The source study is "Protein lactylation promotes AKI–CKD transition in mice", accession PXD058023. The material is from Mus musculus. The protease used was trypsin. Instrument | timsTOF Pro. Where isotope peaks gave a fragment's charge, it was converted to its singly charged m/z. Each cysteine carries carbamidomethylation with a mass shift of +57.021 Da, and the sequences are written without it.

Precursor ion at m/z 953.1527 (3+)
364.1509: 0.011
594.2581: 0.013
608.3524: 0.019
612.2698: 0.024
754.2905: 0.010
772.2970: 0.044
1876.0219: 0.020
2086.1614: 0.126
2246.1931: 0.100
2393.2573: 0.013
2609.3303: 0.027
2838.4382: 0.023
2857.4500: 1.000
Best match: TFDTFCPLGPALVTK[hydroxyisobutyryl]DTIADPHNLK [35%] or none of these [65%]
Measured neutral mass: 2856.436 Da
Annotated peaks: 608.3524 -> y5 | 1876.0219 -> y17 | 2086.1614 -> y19 | 2246.1931 -> y20 | 2393.2573 -> y21 | 2609.3303 -> y23 | 364.1509 -> b3 | 612.2698 -> b5 | 772.2970 -> b6 | 594.2581 -> b5-H2O | 754.2905 -> b6-H2O | 2857.4500 -> precursor